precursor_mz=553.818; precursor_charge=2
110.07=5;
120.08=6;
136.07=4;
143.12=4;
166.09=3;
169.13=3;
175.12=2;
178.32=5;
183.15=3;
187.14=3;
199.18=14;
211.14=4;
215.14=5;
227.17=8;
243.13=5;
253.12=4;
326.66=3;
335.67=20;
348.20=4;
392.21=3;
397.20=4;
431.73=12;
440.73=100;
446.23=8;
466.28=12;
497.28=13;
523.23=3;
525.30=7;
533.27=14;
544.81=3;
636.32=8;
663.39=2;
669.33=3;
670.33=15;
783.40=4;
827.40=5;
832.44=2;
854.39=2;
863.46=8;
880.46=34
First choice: ILPLHSPSSR 0.99
Mods: none | Molecular formula: C49H83N15O14 | Calculated mass: 1105.6244 Da | Matched intensity: 72% | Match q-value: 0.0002 | Precursor neutral mass: 1105.621 Da
Peaks accounted for: 440.73 is y8²⁺, 880.46 is y8, 335.67 is y6²⁺, 670.33 is y6, 199.18 is a2, 533.27 is y5, 497.28 is y9²⁺, 431.73 is y8-H2O²⁺, 446.23 is y4, 227.17 is b2, 110.07 is immonium H, 211.14 is int LP, 348.20 is int PLH, 326.66 is y6-H2O²⁺, 183.15 is int LP-CO, 544.81 is prec-H2O²⁺, 392.21 is y7²⁺, 175.12 is y1

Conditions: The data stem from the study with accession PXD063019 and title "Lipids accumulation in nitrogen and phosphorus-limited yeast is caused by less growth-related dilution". Organisms in this study: Yarrowia lipolytica and Rhodotorula toruloides. Sample details: strain: IFO0880; material: cells; method: label-free data-dependent acquisition, Orbitrap Fusion Lumos. The proteins underwent trypsin digestion. Fragmentation type: HCD.